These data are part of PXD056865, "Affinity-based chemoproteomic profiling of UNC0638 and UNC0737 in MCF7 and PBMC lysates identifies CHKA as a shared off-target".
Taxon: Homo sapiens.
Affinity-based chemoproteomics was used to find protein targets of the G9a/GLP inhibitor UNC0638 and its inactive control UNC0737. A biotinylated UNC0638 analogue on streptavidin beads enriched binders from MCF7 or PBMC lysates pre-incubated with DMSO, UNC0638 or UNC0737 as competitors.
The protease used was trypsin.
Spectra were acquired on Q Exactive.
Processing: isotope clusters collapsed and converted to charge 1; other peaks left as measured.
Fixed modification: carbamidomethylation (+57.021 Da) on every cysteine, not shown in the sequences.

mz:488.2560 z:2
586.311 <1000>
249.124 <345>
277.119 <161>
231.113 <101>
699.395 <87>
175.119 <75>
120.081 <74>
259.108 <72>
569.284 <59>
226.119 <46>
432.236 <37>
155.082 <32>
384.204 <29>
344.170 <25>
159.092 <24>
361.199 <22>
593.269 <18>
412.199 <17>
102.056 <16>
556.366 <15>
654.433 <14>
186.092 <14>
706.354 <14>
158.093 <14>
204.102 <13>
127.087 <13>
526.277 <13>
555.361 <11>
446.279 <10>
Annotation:
- y1, 175.119
- y2, 361.199
- y3, 432.236
- y5, 586.311
- y6, 699.395
- b2, 277.119
- y1-NH3, 158.093
- y2-NH3, 344.170
- y5-NH3, 569.284
- b2-H2O, 259.108
- a1, 102.056
- a2, 249.124
- PG-CO internal, 127.087
- PG internal, 155.082
- PGA internal, 226.119
- PGAW internal, 412.199
- Imm-F, 120.081
- Imm-W, 159.092
Possible sequences: {"EFLPGAWR": "99%"}
Modifications: none | Calculated mass: 974.4974 Da | Cleavages seen: 5 of 7 | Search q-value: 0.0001 | Protein: Choline kinase alpha (CHKA, P35790) | Protein's organism: Homo sapiens | Precursor neutral mass: 974.497 Da | Residues whose order the peaks leave open: E1-F2, P4-G5